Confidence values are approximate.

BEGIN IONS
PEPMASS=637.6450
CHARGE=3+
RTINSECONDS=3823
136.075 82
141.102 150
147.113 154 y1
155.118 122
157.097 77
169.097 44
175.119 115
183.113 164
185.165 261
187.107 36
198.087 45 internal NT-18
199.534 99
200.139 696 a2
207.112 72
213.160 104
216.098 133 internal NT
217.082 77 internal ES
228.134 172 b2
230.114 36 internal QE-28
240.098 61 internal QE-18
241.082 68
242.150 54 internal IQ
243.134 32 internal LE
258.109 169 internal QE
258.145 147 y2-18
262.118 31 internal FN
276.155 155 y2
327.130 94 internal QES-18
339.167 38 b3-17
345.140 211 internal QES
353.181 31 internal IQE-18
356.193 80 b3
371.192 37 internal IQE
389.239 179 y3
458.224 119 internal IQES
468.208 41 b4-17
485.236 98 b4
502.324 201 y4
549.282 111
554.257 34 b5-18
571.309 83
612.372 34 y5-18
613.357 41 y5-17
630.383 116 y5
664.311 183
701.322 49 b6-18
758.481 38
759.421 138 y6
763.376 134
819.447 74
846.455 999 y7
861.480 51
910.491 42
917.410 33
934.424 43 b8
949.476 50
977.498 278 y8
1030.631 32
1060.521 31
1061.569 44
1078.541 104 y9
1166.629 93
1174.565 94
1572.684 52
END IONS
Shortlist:
1) NIQESFNTMSEQLLEK (prob. 99%)
Mods: none
Molecular formula: C81H131N21O30S
Calculated mass: 1909.9091 Da
Precursor error: +2.1 ppm
Explained intensity: 66%
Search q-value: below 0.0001
Order not shown by the fragments: N1-I2, S5-N7

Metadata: Source organism: Schistosoma mansoni. The digest was prepared with trypsin.